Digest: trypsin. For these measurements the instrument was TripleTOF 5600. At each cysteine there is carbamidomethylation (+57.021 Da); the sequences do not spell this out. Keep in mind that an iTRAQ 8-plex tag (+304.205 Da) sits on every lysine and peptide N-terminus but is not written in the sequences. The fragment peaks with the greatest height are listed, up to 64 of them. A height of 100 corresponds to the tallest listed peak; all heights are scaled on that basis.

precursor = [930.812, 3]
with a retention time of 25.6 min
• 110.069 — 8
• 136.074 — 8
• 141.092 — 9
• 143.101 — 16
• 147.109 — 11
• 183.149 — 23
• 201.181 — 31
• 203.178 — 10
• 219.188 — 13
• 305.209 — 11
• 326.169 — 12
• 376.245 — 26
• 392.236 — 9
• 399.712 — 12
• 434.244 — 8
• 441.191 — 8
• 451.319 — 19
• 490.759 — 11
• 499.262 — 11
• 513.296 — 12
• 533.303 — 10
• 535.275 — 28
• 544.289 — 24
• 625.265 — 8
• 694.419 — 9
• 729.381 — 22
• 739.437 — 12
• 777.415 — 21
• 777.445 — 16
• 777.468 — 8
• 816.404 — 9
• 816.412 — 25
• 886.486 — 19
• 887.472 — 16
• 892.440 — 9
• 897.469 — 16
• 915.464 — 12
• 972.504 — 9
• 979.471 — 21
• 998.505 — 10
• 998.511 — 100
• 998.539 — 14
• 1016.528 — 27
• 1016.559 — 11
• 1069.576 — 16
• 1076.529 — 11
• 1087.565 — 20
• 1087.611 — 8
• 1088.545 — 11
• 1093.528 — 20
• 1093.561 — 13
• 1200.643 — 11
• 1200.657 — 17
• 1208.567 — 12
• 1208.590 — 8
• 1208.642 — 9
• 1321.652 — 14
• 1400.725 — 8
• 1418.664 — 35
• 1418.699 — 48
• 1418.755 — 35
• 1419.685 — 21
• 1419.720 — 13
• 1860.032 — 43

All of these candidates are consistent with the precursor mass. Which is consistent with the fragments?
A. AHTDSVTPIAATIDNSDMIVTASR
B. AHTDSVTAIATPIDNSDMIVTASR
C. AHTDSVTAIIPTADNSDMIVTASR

Answer B: AHTDSVTAIATPIDNSDMIVTASR.

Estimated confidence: near certain, 99%
Peak assignments: H immonium = 110.069 | cleaved tag = 305.209 | PID internal = 326.169 | b1+ = 376.245 | b5-H2O++ = 399.712 | y4+ = 434.244 | y5+ = 533.303 | b8-H2O++ = 535.275 | b8++ = 544.289 | b4+ = 729.381 | y7+ = 777.415 | b5+ = 816.412 | y8+ = 892.440 | b6-H2O+ = 897.469 | y9+ = 979.471 | b17-H2O++ = 998.505 | b7-H2O+ = 998.511 | b7+ = 1016.528 | b8-H2O+ = 1069.576 | b8+ = 1087.565 | y10+ = 1093.528 | b9+ = 1200.657 | y11+ = 1208.567 | y12+ = 1321.652 | y13+ = 1418.699